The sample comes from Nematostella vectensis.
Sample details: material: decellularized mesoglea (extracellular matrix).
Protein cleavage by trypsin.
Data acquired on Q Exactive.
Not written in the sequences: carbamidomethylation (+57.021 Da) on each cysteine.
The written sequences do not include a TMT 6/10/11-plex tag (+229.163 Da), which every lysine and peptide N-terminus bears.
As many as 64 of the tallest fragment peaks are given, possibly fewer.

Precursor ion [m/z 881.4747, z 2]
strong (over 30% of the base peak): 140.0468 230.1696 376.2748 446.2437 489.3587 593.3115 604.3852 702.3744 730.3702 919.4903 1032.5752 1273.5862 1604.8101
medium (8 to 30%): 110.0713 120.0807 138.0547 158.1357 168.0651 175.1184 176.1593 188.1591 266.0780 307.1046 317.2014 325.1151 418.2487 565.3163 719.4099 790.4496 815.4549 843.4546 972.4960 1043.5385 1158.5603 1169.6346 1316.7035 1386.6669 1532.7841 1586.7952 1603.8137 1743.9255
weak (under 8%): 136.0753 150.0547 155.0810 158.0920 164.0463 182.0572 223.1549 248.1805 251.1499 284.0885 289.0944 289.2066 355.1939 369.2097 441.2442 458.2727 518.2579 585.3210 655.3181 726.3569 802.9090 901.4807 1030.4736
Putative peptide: SEFHIEADDLK
Match probability: 0.99
Mods: only the fixed ones
Elemental formula: C73[13C]8H126N16[15N]2O25
Theoretical neutral mass: 1760.9351 Da
Mass error: -0.1 ppm
Cleavages seen: 10 of 10
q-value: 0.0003
Species: Nematostella vectensis
Neutral mass: 1760.935 Da
Order not fixed by the main ion series: none
Matched peaks: {"imm H": 110.0713, "imm F": 120.0807, "int HI-CO": 223.1549, "intact tag": 230.1696, "int HI": 251.1499, "a1": 289.2066, "b1": 317.2014, "y1": 376.2748, "a2": 418.2487, "b2": 446.2437, "y2": 489.3587, "a3": 565.3163, "y8^2": 585.3210, "b3": 593.3115, "y3": 604.3852, "a4": 702.3744, "y4": 719.4099, "b4": 730.3702, "y5": 790.4496, "a5": 815.4549, "b5": 843.4546, "y6-H2O": 901.4807, "y6": 919.4903, "b6": 972.4960, "y7": 1032.5752, "b7": 1043.5385, "b8": 1158.5603, "y8": 1169.6346, "b9": 1273.5862, "y9": 1316.7035, "b10": 1386.6669}